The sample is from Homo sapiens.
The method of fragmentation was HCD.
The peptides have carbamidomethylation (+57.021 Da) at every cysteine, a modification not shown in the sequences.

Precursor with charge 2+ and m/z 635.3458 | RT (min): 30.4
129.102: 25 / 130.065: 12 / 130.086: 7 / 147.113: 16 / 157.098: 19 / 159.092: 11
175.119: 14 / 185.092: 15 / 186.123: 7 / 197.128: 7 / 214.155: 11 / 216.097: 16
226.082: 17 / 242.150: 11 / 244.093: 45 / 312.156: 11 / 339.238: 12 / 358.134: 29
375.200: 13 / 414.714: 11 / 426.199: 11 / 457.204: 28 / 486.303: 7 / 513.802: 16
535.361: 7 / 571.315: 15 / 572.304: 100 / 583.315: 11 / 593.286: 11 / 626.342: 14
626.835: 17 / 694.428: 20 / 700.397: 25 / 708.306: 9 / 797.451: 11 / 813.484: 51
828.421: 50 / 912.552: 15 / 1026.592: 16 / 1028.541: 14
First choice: NENVLKPAQEK (0.99)
Modifications: none
Elemental formula: C54H92N16O19
Theoretical neutral mass: 1268.6725 Da
Matched intensity: 61%
Protein match: ADP-ribosylation factor GTPase-activating protein 1 (ARFGAP1, Q8N6T3)
Protein positions: 248-258
Protein's organism: Homo sapiens
Order not fixed by the main ion series: N1-E2, P7-E10
Fragment assignments:
y5: 572.304
y7: 813.484
b2: 244.093
b3: 358.134
b4: 457.204
y6: 700.397
y1-H2O: 129.102
prec-NH3 2+: 626.835
b2-H2O: 226.082
a2: 216.097
y1: 147.113
y9: 1026.592
y9 2+: 513.802
y8: 912.552
prec-H2O 2+: 626.342
internal LKP: 339.238
internal PAQE: 426.199
y1-NH3: 130.086